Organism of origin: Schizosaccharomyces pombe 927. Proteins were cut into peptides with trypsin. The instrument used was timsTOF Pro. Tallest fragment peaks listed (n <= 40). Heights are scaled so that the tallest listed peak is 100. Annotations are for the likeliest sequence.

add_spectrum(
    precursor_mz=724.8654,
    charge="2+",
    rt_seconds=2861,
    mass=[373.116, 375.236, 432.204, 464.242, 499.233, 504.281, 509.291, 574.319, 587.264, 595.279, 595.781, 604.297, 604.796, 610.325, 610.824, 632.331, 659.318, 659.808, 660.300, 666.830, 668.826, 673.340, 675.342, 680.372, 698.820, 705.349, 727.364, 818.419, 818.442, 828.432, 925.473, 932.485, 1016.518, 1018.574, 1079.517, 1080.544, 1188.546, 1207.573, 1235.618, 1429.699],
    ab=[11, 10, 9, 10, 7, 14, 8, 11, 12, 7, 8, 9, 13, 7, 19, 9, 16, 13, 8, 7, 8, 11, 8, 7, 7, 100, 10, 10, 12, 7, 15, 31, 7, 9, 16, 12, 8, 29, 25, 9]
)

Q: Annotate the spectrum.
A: 375.236: y3, 504.281: y4, 705.349: y6, 818.442: y7, 932.485: y8, 1079.517: y9, 1207.573: y10, 604.297: y10^2, 595.279: y10-H2O^2, 595.781: y10-NH3^2, 659.318: y11-H2O^2, 659.808: y11-NH3^2, 499.233: b4-H2O, 680.372: b6-CH4SO, 604.796: y10^2 M+1

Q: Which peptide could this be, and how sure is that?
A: {"IQQM[+15.9949]NLSNELSR": "99%"}

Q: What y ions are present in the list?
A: y3, y4, y6, y7, y8, y9 and y10.

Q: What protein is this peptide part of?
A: Heat shock factor protein (hsf1, Q02953), residues 182 to 193.

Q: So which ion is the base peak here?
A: The ion at m/z 705.349 is y6, corresponding to the last 6 residues (SNELSR), charge 1+.